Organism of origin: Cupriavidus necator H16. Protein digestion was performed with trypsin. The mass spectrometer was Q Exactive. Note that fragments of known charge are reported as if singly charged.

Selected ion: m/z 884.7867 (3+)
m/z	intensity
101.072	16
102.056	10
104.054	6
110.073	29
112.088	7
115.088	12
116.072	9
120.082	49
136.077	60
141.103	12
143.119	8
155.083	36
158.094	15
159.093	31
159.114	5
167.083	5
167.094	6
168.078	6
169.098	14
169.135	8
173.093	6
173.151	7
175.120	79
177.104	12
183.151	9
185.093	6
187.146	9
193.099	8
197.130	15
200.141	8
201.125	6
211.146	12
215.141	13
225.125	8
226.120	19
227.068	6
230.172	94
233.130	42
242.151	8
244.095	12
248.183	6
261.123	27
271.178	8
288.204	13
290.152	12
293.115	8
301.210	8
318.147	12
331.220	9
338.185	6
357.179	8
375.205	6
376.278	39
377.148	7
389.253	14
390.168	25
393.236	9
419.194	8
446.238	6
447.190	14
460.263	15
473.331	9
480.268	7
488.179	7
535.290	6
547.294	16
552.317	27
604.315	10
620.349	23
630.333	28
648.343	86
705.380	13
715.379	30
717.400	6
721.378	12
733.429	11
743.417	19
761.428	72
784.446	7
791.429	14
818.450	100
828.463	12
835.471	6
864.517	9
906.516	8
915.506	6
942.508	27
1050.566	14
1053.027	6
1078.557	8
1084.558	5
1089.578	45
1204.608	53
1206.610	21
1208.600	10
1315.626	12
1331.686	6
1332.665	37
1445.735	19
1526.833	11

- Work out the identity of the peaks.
  y1 +R 175.120 | y2 +L 288.204 | y3 +T 389.253 | y4 +Y 552.317 | y5 +Y 715.379 | y6 +L 828.463 | y7 +N 942.508 | y8 +F 1089.578 | y9 +D 1204.608 | y10 +Q 1332.665 | b1 +[+229.1629]-T 331.220 | b2 +E 460.263 | b3 +S 547.294 | b4 +T 648.343 | b5 +I 761.428 | b6 +G 818.450 | b7 +P 915.506 | y1-NH3 158.094 | y2-NH3 271.178 | y4-NH3 535.290 | y10-NH3 1315.626 | b4-H2O 630.333 | b5-H2O 743.417 | a4 620.349 | a5 733.429 | internal-GP 155.083 | internal-TI-CO 187.146 | internal-TI-H2O 197.130 | internal-TI 215.141 | internal-PY-CO 233.130 | internal-LQ 242.151 | internal-QD 244.095 | internal-PY 261.123 | internal-YE 293.115 | internal-GPY 318.147 | internal-LQD 357.179 | internal-FNL 375.205 | internal-DFN 377.148 | internal-PYE 390.168 | internal-GPYE 447.190 | immonium Q 101.072 | immonium E 102.056 | immonium R-NH3 112.088 | immonium F 120.082 | immonium Y 136.077 | tag ion 230.172

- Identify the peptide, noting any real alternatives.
  [+229.1629]-TESTIGPYELQDFNLYYTLR
How sure: 99%
Not ruled out: none

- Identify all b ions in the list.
  b1, b2, b3, b4, b5, b6 and b7.

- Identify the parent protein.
  Glutamine-dependent NAD(+) synthetase (nadE, Q0KDM4), residues 563 to 582.

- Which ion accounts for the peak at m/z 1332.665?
  That peak, m/z 1332.665, is y10: the last 10 residues (QDFNLYYTLR), charge 1+.